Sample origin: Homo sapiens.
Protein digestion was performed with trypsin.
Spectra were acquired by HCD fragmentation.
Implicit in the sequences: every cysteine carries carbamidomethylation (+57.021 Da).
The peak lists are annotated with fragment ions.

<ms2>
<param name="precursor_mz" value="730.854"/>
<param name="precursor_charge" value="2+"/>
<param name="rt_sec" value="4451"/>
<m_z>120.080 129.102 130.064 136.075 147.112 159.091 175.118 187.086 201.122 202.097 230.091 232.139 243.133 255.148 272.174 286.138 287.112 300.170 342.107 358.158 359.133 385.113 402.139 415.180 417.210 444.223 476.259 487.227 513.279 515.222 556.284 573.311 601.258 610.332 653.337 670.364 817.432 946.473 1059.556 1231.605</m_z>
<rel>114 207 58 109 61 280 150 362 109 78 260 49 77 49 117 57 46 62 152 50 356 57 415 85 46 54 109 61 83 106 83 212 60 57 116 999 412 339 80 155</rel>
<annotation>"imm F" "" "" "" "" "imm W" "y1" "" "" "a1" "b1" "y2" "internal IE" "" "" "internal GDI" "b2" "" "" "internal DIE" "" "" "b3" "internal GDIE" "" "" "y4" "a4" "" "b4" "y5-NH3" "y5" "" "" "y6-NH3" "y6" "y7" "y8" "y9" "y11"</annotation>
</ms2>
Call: [Carbamyl]-WGDIEFPPPFGR
Est. probability: 0.99
Mods: carbamylation on the N-terminus
Monoisotopic mass: 1459.6884 Da
Explained intensity: 68%
Backbone bonds with an ion: 10 of 11
Protein match: ATP-citrate synthase (ACLY, P53396)
Residues: 233-244
Precursor neutral mass: 1459.693 Da
Order taken from the database: P9-F10